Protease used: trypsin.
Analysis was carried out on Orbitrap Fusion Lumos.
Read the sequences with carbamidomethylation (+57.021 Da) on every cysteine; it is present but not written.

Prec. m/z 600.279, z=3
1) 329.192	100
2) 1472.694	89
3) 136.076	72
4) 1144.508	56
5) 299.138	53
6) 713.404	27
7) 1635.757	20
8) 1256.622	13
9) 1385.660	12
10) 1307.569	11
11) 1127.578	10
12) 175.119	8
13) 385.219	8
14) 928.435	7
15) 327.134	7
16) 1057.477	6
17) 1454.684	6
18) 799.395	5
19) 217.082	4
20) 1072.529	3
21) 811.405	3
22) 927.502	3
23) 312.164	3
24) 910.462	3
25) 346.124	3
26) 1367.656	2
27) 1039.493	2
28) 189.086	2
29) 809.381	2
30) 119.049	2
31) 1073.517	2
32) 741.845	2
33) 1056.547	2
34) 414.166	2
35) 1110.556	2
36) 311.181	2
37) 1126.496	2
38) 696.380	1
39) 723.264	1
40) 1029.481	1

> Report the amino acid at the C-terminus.
Arginine (R)

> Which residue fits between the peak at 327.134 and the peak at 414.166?
Gap 87.032: serine (S), residue mass 87.032.

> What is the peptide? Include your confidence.
YYSEEAEVDLRDPGR (confident)

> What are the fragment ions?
[(329.192, "y3"), (1472.694, "y13"), (136.076, "imm(Y)"), (299.138, "a2"), (713.404, "y6"), (1635.757, "y14"), (1256.622, "y11"), (1385.660, "y12"), (1127.578, "y10"), (175.119, "y1"), (385.219, "int DLR"), (327.134, "b2"), (1454.684, "y13-H2O"), (217.082, "int SE"), (811.405, "y7-NH3"), (927.502, "y8"), (312.164, "y3-NH3"), (346.124, "int SEE"), (1367.656, "y12-H2O"), (189.086, "int SE-CO"), (809.381, "y14-H2O^2+"), (1056.547, "y9"), (414.166, "b3"), (1110.556, "y10-NH3"), (311.181, "y3-H2O"), (696.380, "y6-NH3")]

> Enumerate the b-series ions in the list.
b2 and b3.

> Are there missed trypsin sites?
1 missed, following R11.